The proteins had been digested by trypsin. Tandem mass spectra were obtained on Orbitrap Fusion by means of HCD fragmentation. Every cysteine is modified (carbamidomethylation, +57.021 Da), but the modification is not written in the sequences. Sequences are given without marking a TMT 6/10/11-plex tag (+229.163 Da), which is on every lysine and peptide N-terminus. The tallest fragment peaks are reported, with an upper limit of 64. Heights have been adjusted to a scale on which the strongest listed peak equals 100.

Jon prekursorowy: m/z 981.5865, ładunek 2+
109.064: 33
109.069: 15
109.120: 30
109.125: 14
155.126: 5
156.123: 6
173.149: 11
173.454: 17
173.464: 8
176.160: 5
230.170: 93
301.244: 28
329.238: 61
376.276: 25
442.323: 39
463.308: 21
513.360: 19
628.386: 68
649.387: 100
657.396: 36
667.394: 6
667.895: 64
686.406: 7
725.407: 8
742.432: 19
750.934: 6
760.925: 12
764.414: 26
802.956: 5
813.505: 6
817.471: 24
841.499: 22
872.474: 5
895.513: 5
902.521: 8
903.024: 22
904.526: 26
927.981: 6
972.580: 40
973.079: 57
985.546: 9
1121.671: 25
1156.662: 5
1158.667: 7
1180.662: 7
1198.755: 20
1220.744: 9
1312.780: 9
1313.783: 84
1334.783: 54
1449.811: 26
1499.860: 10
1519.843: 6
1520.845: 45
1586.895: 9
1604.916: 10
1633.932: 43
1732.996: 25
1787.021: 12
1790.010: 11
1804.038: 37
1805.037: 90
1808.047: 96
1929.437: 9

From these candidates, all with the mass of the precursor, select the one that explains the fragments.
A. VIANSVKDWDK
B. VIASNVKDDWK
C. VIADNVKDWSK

VIADNVKDWSK, candidate C.

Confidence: 99%
Ions assigned: 230.170 = intact tag | 301.244 = a1 | 329.238 = b1 | 376.276 = y1 | 442.323 = b2 | 463.308 = y2 | 513.360 = b3 | 628.386 = b4 | 649.387 = y3 | 657.396 = b8++ | 667.895 = y7++ | 686.406 = int. DNVK | 725.407 = y8++ | 742.432 = b5 | 760.925 = y9++ | 764.414 = y4 | 813.505 = a6 | 817.471 = y10++ | 841.499 = b6 | 972.580 = precursor-H2O++ | 973.079 = precursor-NH3++ | 1121.671 = y5 | 1198.755 = b7 | 1220.744 = y6 | 1313.783 = b8 | 1334.783 = y7 | 1449.811 = y8 | 1499.860 = b9 | 1520.845 = y9 | 1586.895 = b10 | 1633.932 = y10